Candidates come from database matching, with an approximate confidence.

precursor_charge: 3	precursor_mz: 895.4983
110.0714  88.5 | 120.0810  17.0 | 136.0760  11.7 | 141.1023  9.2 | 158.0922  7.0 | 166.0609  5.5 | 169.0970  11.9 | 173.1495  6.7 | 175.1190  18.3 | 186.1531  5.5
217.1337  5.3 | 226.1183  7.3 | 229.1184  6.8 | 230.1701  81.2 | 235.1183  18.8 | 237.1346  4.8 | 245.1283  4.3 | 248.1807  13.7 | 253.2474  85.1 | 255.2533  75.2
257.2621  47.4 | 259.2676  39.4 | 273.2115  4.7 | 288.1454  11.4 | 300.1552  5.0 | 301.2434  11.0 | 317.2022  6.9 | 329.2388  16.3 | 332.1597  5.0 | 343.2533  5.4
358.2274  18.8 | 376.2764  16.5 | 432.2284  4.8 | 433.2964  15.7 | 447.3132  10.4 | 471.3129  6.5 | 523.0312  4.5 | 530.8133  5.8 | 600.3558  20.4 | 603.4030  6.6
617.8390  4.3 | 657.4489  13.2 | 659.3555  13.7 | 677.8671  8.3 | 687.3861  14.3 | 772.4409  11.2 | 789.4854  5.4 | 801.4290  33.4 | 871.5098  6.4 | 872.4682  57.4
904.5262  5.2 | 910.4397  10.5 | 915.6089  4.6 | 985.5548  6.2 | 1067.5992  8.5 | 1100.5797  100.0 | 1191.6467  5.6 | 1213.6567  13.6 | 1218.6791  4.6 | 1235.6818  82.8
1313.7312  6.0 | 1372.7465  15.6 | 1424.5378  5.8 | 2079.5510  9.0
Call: (+229.16)-QLESNALDIVHPAYTTMIGLLR
Match probability: 99%
Modifications: a TMT 6/10/11-plex tag on the N-terminus | Formula: C117[13C]4H199N30[15N]O35S | Theoretical neutral mass: 2683.4570 Da | Error: +6.0 ppm | Backbone bonds with an ion: 14 of 21 | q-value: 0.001
Peak labels: 175.1190 y1 | 904.5262 y8 | 1067.5992 y9 | 1235.6818 y11 | 1372.7465 y12 | 358.2274 b1 | 471.3129 b2 | 600.3558 b3 | 687.3861 b4 | 801.4290 b5 | 872.4682 b6 | 985.5548 b7 | 1100.5797 b8 | 1213.6567 b9 | 158.0922 y1-17 | 677.8671 y12-18(2+) | 141.1023 PA-28 internal | 169.0970 PA internal | 229.1184 LD internal | 235.1183 HP internal | 237.1346 VH internal | 300.1552 ALD internal | 332.1597 PAY internal | 110.0714 imm(H) | 136.0760 imm(Y) | 230.1701 tag ion

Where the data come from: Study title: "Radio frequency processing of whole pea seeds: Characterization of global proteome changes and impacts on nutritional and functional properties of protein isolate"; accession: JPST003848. The biological material was derived from Lathyrus oleraceus subsp. oleraceus. Sample conditions: material: seed protein isolate. Enzyme used for proteolysis: trypsin. For these measurements the instrument was Q Exactive.